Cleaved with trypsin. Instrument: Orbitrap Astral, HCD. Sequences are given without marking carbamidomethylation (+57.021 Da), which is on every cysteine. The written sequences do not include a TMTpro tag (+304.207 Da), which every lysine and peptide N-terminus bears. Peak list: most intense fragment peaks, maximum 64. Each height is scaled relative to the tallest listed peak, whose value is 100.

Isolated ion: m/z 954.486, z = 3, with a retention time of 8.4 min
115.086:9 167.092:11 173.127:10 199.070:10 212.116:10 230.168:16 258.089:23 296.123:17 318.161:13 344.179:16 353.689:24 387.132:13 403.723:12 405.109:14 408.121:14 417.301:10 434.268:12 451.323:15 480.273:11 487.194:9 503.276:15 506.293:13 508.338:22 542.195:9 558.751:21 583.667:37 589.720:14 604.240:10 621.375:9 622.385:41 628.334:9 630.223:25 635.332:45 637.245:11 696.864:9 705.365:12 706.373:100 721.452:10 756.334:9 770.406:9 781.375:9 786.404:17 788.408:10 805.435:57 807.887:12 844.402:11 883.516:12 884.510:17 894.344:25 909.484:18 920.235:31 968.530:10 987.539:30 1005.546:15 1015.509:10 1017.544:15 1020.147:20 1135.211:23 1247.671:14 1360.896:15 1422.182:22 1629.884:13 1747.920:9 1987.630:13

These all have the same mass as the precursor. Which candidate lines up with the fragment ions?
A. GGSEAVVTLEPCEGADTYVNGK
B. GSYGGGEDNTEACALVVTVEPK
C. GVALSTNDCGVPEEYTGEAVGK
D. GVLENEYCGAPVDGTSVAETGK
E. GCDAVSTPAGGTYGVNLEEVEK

A = GGSEAVVTLEPCEGADTYVNGK. The matched b and y ions number 12 for A, 1 for B, 2 for C, 2 for D and 1 for E.

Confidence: confident, 99%
Peak labels: 706.37 (b5), 805.44 (b6), 635.33 (b4), 622.39 (y3), 987.54 (b8-H2O), 508.34 (y2), 884.51 (y5), 344.18 (int TLE), 451.32 (y1), 1005.55 (b8), 1247.67 (b10), 506.29 (b3), 387.13 (int EPC), 807.89 (y12++), 968.53 (y6-NH3), 721.45 (y4)